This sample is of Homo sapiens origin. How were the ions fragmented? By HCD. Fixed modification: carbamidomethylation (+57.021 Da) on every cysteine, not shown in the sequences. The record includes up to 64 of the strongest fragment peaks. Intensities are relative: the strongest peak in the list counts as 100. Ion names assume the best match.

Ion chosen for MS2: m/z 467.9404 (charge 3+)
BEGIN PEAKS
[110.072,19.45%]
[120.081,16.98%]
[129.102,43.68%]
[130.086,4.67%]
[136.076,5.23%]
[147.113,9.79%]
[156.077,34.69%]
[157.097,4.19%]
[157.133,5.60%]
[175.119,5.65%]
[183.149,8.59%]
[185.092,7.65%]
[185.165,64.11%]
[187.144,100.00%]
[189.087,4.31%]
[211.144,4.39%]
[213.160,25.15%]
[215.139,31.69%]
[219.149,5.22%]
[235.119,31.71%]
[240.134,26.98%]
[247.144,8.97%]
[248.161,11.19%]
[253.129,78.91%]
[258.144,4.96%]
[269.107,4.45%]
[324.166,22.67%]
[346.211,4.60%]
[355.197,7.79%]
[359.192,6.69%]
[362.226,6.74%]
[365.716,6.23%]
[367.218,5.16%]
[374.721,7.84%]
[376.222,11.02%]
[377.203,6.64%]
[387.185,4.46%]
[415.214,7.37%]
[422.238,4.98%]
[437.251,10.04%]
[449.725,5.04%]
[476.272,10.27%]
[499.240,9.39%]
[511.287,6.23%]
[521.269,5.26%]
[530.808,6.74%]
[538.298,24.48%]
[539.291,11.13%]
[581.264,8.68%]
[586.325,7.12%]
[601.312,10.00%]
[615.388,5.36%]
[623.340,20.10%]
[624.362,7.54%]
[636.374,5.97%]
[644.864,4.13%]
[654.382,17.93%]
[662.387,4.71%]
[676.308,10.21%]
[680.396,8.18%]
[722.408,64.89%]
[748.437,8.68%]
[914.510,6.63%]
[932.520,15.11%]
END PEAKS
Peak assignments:
110.072 immonium H
156.077 y1
185.165 a2
213.160 b2
235.119 y2-H2O
253.129 y2
324.166 y3
355.197 internal EKP
365.716 y7-H2O^2
367.218 b7-H2O^2
374.721 y7^2
376.222 b7^2
437.251 y4
530.808 y10^2
538.298 y5
586.325 y11-H2O^2
636.374 b6-H2O
644.864 y12^2
654.382 b6
748.437 y7
914.510 y9-H2O
932.520 y9
Assignment: LVEKPSPLTLAPH
P(correct): 99%
PTMs: none
Formula: C65H108N16O18
Calculated mass: 1400.8028 Da
Matched intensity: 44%
Cleavages seen: 11 of 12
Species: Homo sapiens
Neutral mass: 1400.799 Da
Stretches of unproven order: P5-S6